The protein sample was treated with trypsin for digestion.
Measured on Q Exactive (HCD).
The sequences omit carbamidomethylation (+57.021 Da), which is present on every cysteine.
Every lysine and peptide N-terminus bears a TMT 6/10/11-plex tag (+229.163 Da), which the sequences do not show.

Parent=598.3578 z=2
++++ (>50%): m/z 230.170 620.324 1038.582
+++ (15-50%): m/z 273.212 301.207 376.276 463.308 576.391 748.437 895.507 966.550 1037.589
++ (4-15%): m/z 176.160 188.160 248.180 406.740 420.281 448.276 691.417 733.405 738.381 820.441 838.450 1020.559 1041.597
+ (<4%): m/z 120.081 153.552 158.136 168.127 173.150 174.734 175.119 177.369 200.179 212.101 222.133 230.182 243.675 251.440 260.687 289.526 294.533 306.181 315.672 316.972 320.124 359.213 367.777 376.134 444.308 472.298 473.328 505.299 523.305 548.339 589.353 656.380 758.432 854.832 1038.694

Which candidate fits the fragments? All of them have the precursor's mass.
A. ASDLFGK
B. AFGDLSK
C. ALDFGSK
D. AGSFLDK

B

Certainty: 99%
Peak assignments:
imm(F)	120.081
intact tag	230.170
a1	273.212
b1	301.207
internal-FGD	320.124
y1	376.276
a2	420.281
b2	448.276
y2	463.308
b3	505.299
y3	576.391
parent-18^2	589.353
b4	620.324
y4	691.417
b5	733.405
y5	748.437
b6	820.441
y6	895.507